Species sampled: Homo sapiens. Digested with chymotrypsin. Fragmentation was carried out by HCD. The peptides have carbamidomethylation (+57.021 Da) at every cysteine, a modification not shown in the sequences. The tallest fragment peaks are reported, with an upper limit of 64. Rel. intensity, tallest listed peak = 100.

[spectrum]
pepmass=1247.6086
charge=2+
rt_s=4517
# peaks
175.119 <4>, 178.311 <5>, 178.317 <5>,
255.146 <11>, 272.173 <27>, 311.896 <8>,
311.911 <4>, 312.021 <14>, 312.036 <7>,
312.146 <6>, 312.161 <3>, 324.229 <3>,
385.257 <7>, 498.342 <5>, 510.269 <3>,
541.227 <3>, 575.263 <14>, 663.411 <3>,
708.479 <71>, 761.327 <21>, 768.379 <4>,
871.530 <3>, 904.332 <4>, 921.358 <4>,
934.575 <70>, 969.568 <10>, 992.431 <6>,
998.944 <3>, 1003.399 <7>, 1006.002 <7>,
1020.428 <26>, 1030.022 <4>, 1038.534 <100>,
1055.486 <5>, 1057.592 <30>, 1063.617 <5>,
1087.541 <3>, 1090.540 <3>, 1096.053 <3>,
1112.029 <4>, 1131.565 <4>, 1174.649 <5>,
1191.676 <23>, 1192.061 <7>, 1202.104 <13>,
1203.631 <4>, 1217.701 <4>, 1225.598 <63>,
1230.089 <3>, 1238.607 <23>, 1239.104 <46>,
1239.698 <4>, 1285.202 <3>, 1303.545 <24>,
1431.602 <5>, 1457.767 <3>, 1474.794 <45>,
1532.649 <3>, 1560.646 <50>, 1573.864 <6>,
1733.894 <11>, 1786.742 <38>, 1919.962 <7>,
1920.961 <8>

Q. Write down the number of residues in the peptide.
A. 22 residues.

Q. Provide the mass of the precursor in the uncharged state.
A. Using (m/z − 1.00728) × 2, the mass is 2493.203 Da.

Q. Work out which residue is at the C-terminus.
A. Arginine, symbol R.

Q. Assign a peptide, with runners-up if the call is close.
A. TMADRGECVPGEQEPEPILIPR (very strong)

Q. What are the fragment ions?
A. 175.119: y1, 255.146: y2-NH3, 272.173: y2, 324.229: internal PIL, 385.257: y3, 498.342: y4, 541.227: internal PGEQE, 575.263: b5, 663.411: internal PEPILI, 708.479: y6, 761.327: b7, 904.332: b8-NH3, 921.358: b8, 934.575: y8, 992.431: a9, 998.944: b18(2+), 1003.399: b9-NH3, 1020.428: b9, 1030.022: y18-NH3(2+), 1038.534: y18(2+), 1055.486: b19(2+), 1063.617: y9, 1087.541: y19-NH3(2+), 1096.053: y19(2+), 1112.029: b20(2+), 1131.565: y20(2+), 1174.649: y10-NH3, 1191.676: y10, 1238.607: precursor-H2O(2+), 1239.104: precursor-NH3(2+), 1303.545: b12, 1431.602: b13, 1457.767: y13-NH3, 1474.794: y13, 1532.649: a14, 1560.646: b14, 1573.864: y14, 1733.894: y15, 1786.742: b16, 1919.962: y17, 1920.961: y17 M+1

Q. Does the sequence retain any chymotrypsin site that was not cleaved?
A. 1 missed, following L19.

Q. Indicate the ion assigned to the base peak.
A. m/z 1038.534: y18(2+), the last 18 residues (RGECVPGEQEPEPILIPR), charge 2+.